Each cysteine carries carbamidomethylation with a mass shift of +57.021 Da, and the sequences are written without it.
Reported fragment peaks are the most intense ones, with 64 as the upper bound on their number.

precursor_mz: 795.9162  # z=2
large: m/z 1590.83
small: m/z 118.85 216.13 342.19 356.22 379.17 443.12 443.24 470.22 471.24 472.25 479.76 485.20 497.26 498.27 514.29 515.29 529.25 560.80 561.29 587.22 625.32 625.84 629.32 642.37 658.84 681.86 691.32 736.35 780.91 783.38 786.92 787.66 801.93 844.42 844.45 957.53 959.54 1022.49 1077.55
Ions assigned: 356.22 is LLE internal, 471.24 is b4, 497.26 is y4-NH3, 514.29 is y4, 560.80 is y9^2+, 625.32 is y10^2+, 629.32 is y5, 681.86 is y11^2+, 786.92 is p-H2O^2+, 844.45 is y7, 957.53 is y8, 1077.55 is b9, 1590.83 is p
Possible peptides:
1. DLLEYLSKDPIER, 0.99
PTMs: none; Chemical formula: C71H115N17O24; Calculated mass: 1589.8301 Da; Share of listed intensity explained: 76%; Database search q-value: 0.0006; Stretches of unproven order: D1-L2, S7-K8, P10-R13

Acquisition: The peptides come from proteins digested with trypsin.